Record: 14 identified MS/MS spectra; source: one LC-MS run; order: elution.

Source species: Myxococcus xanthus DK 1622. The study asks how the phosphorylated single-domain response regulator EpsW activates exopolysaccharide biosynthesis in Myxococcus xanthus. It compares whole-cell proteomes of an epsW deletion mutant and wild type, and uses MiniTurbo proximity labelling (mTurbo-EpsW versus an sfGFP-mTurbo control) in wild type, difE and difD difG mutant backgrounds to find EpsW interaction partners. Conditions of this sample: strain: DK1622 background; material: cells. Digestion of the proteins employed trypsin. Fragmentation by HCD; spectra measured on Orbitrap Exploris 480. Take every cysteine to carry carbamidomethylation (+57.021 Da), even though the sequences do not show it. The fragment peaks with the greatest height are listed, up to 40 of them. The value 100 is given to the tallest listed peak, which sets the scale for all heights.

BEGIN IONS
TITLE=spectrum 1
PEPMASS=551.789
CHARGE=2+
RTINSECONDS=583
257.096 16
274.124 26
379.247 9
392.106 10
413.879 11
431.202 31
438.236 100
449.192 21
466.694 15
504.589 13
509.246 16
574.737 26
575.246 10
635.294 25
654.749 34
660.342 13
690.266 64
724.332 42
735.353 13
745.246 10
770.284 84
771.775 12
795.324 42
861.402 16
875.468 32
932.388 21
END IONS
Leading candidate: IKHPGEM(ox)FK, 90%
Marked peaks:
m/z 379.247: b3
m/z 431.202: y7^2
m/z 724.332: y6
m/z 861.402: y7

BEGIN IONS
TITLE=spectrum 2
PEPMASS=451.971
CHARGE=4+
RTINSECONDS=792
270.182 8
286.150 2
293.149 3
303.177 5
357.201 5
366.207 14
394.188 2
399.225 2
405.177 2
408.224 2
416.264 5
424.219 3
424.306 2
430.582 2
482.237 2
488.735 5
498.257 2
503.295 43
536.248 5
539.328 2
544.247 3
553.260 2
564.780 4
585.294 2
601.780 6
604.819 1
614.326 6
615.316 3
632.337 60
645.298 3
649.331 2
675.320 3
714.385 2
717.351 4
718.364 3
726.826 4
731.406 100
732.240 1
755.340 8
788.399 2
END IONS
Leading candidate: VVPGYSPEESEHYRR, 90%
Marked peaks:
m/z 424.219: y6^2
m/z 488.735: y7^2
m/z 536.248: y13^3
m/z 544.247: b14^3
m/z 553.260: y8^2
m/z 585.294: b6-H2O
m/z 601.780: y9^2
m/z 614.326: y4-NH3
m/z 645.298: y10^2
m/z 726.826: y11^2
m/z 755.340: y12^2
Likely co-fragmented peptide: AVVESIQR, charge 2, m/z 451.26; its peaks: b3 270.182, y2 303.177, b4 399.225, y3 416.264, y4 503.295, y5 632.337, y6 731.406

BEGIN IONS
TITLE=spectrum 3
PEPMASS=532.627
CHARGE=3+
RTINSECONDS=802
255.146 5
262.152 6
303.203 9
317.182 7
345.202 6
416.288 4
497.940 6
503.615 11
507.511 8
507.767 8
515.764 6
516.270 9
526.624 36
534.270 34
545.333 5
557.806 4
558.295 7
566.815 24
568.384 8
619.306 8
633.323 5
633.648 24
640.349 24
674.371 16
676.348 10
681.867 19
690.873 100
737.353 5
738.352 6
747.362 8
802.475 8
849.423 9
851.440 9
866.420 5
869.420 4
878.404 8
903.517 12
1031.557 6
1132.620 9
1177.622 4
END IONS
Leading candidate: SKTFTQTKEELVGK, 99%
Marked peaks:
m/z 303.203: y3
m/z 317.182: b3
m/z 416.288: y4
m/z 503.615: y13^3
m/z 526.624: parent-H2O^3
m/z 545.333: y5
m/z 557.806: y10-H2O^2
m/z 558.295: y10-NH3^2
m/z 566.815: y10^2
m/z 640.349: y11^2
m/z 674.371: y6
m/z 681.867: y12-H2O^2
m/z 690.873: y12^2
m/z 802.475: y7
m/z 903.517: y8
m/z 1132.620: y10

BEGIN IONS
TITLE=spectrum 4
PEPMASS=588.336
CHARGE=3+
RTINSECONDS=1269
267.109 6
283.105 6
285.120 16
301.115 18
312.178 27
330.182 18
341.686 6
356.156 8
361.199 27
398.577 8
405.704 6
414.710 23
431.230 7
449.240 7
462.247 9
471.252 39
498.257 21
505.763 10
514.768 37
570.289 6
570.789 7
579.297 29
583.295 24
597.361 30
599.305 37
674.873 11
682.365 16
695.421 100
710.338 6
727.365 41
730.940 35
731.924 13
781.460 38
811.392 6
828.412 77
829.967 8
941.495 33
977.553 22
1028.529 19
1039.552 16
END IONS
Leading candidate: NSTAPVPVIGRPIQGTR, 90%
Marked peaks:
m/z 285.120: b3-H2O
m/z 356.156: b4-H2O
m/z 570.289: b6
m/z 597.361: y11^2
m/z 695.421: y13^2
m/z 730.940: y14^2
m/z 781.460: y15^2
Likely co-fragmented peptide: FSLTQTHWR, charge 2, m/z 588.30; its peaks: y2 361.199, b4 449.240, y3 498.257, y4 599.305, y5 727.365, y6 828.412, y7 941.495, y8 1028.529

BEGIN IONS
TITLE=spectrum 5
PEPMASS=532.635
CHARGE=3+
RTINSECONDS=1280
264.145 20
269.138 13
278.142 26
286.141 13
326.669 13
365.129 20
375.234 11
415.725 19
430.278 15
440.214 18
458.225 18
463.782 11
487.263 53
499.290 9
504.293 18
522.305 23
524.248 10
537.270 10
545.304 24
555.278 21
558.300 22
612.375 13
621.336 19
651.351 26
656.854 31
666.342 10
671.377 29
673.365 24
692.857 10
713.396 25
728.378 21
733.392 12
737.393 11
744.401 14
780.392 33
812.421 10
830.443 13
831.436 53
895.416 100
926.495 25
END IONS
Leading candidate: GILAEADNRPLAVTR, 90%
Marked peaks:
m/z 375.234: y3
m/z 463.782: y8^2
m/z 621.336: y11^2
m/z 656.854: y12^2
m/z 713.396: y13^2
Likely co-fragmented peptide: PTASTPPISAQDALAR, charge 3, m/z 532.62; its peaks: y4 430.278, b5 458.225, y5 545.304, b6 555.278, y6 673.365, y7 744.401, y8 831.436

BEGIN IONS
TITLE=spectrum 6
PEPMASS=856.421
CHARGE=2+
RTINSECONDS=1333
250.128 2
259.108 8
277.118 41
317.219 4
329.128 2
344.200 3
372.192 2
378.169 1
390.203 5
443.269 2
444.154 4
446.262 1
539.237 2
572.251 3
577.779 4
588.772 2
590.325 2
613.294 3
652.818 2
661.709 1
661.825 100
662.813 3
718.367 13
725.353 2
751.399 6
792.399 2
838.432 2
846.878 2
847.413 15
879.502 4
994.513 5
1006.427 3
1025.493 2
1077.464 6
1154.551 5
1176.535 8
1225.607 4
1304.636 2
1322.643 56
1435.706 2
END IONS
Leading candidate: EFIPACDKGFTEAVK, 99%
Marked peaks:
m/z 259.108: b2-H2O
m/z 277.118: b2
m/z 317.219: y3
m/z 329.128: internal PAC
m/z 372.192: b3-H2O
m/z 378.169: internal FTE
m/z 390.203: b3
m/z 444.154: internal PACD
m/z 446.262: y4
m/z 572.251: internal PACDK
m/z 577.779: y10^2
m/z 613.294: y11^2
m/z 652.818: y12-H2O^2
m/z 661.825: y12^2
m/z 718.367: y13^2
m/z 751.399: y7
m/z 847.413: parent-H2O^2
m/z 879.502: y8
m/z 994.513: y9
m/z 1154.551: y10
m/z 1304.636: y12-H2O
m/z 1322.643: y12

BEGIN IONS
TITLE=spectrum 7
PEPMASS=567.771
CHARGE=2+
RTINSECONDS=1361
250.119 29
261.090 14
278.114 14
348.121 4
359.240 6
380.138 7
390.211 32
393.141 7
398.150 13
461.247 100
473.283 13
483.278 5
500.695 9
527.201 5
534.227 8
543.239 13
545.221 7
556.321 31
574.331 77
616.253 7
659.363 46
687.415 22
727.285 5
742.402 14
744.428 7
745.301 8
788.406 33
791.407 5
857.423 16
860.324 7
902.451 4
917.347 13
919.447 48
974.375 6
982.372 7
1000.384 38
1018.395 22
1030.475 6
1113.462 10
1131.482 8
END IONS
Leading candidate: NYDWPGNIR, 90%
Marked peaks:
m/z 250.119: a2
m/z 261.090: b2-NH3
m/z 278.114: b2
m/z 393.141: b3
m/z 556.321: y5
m/z 742.402: y6
m/z 857.423: y7

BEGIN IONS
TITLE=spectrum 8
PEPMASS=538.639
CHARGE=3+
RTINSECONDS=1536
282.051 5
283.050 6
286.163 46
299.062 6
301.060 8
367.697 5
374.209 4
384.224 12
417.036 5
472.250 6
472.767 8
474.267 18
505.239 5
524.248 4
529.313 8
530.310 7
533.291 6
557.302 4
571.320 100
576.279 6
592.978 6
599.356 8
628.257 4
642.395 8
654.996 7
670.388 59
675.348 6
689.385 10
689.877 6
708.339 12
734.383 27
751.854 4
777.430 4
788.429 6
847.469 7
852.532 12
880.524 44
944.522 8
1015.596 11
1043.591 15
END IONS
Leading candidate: IRDTLAPLYPGIER, 90%
Marked peaks:
m/z 286.163: y5^2
m/z 367.697: y6^2
m/z 374.209: internal PLY
m/z 384.224: b7^2
m/z 472.767: y8^2
m/z 474.267: y4
m/z 571.320: y5
m/z 599.356: b5
m/z 642.395: a6
m/z 670.388: b6
m/z 734.383: y6
m/z 847.469: y7
m/z 852.532: a8
m/z 880.524: b8
m/z 944.522: y8
m/z 1015.596: a9
m/z 1043.591: b9

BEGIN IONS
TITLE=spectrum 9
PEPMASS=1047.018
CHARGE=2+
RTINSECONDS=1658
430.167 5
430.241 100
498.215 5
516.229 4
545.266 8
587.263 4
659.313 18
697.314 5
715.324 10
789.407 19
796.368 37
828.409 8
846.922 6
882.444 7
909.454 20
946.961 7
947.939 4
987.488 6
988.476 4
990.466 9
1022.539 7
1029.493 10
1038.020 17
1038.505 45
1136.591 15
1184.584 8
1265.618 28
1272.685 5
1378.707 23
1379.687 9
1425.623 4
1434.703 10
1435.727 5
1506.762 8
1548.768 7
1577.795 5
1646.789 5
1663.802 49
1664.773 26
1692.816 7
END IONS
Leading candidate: LSEADAQIENLLHNDPASR, 99%
Marked peaks:
m/z 430.241: y4
m/z 498.215: b5-H2O
m/z 516.229: b5
m/z 545.266: y5
m/z 587.263: b6
m/z 659.313: y6
m/z 697.314: b7-H2O
m/z 715.324: b7
m/z 789.407: y14^2
m/z 796.368: y7
m/z 828.409: b8
m/z 846.922: y15^2
m/z 882.444: y16^2
m/z 909.454: y8
m/z 946.961: y17^2
m/z 990.466: y18^2
m/z 1022.539: y9
m/z 1038.020: parent-H2O^2
m/z 1038.505: parent-NH3^2
m/z 1136.591: y10
m/z 1184.584: b11
m/z 1265.618: y11
m/z 1378.707: y12
m/z 1434.703: b13
m/z 1506.762: y13
m/z 1548.768: b14
m/z 1577.795: y14
m/z 1646.789: b15-NH3
m/z 1663.802: b15
m/z 1692.816: y15

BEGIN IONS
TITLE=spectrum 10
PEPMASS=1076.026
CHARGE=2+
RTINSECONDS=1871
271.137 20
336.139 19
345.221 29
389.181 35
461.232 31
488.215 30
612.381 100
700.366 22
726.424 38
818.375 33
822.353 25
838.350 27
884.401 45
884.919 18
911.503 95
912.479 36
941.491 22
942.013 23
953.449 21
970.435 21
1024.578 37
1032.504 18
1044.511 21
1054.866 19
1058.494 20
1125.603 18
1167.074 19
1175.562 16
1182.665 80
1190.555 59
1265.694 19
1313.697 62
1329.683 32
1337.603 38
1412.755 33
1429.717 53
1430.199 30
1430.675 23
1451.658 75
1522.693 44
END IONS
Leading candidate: FGMM(ox)QQVMGTIGQNPGLLGR, 85%
Marked peaks:
m/z 336.139: b3
m/z 345.221: y3
m/z 612.381: y6
m/z 726.424: y7
m/z 838.350: b7
m/z 911.503: y9
m/z 1024.578: y10
m/z 1182.665: y12
m/z 1313.697: y13
m/z 1412.755: y14

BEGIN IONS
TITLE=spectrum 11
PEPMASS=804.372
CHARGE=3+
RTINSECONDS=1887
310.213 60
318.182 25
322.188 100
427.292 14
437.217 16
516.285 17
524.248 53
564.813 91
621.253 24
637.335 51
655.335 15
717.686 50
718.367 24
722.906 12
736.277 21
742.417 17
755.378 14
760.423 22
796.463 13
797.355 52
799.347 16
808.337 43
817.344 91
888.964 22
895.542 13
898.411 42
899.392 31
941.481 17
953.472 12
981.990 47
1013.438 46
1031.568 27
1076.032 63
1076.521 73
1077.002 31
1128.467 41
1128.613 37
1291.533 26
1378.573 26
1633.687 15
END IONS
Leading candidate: LTLVSTYPGTSYDDTCLSDFR, 99%
Marked peaks:
m/z 310.213: b3-H2O
m/z 322.188: y2
m/z 427.292: b4
m/z 437.217: y3
m/z 524.248: y4
m/z 621.253: internal PGTSYD
m/z 637.335: y5
m/z 760.423: b7-H2O
m/z 808.337: y14-H2O^2
m/z 817.344: y14^2
m/z 898.411: y7
m/z 1013.438: y8
m/z 1128.467: y9
m/z 1291.533: y10
m/z 1378.573: y11
m/z 1633.687: y14

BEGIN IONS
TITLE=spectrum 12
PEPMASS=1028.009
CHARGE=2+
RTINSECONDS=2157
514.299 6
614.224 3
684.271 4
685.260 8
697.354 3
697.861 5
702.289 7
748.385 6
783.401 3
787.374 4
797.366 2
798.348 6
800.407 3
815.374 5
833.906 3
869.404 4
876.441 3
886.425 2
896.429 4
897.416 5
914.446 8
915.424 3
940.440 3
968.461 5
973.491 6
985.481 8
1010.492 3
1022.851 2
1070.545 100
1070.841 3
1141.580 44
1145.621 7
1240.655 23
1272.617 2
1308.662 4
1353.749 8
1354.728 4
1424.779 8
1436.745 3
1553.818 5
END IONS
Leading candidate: NGSGWEALVAPPGAPMPFTR, 90%
Marked peaks:
m/z 614.224: b6-NH3
m/z 684.271: b7-H2O
m/z 685.260: b7-NH3
m/z 702.289: b7
m/z 748.385: y6
m/z 787.374: a8
m/z 797.366: b8-H2O
m/z 798.348: b8-NH3
m/z 815.374: b8
m/z 876.441: y8
m/z 896.429: b9-H2O
m/z 897.416: b9-NH3
m/z 914.446: b9
m/z 968.461: b10-NH3
m/z 973.491: y9
m/z 985.481: b10
m/z 1070.545: y10
m/z 1141.580: y11
m/z 1240.655: y12
m/z 1353.749: y13
m/z 1424.779: y14
m/z 1553.818: y15

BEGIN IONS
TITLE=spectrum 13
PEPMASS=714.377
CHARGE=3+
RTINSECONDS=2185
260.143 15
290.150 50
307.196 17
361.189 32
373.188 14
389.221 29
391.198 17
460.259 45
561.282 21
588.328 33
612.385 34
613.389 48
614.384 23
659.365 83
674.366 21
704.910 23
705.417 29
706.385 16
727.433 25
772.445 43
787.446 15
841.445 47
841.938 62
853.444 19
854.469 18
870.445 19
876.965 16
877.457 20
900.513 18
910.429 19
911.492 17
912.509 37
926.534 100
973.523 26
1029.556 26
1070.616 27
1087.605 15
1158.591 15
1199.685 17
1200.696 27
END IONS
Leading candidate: AAFVAPQGQLEEQIAQVWR, 99%
Marked peaks:
m/z 290.150: b3
m/z 389.221: b4
m/z 460.259: b5
m/z 588.328: y4
m/z 659.365: y5
m/z 772.445: y6
m/z 841.445: y14^2
m/z 870.445: b9
m/z 876.965: y15^2
m/z 900.513: y7
m/z 1029.556: y8
m/z 1158.591: y9

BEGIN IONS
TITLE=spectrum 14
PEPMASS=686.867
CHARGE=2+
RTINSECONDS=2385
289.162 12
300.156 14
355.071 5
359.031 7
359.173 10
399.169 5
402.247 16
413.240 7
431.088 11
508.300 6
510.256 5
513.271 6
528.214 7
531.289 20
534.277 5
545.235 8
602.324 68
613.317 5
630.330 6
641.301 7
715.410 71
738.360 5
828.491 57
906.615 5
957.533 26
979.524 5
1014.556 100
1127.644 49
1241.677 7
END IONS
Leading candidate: MNLGELLAELNR, 99%
Marked peaks:
m/z 289.162: y2
m/z 300.156: internal LGE
m/z 359.173: b3
m/z 399.169: b4-NH3
m/z 402.247: y3
m/z 413.240: internal LGEL
m/z 513.271: y4-H2O
m/z 528.214: b5-NH3
m/z 531.289: y4
m/z 545.235: b5
m/z 602.324: y5
m/z 641.301: b6-NH3
m/z 715.410: y6
m/z 828.491: y7
m/z 957.533: y8
m/z 1014.556: y9
m/z 1127.644: y10
m/z 1241.677: y11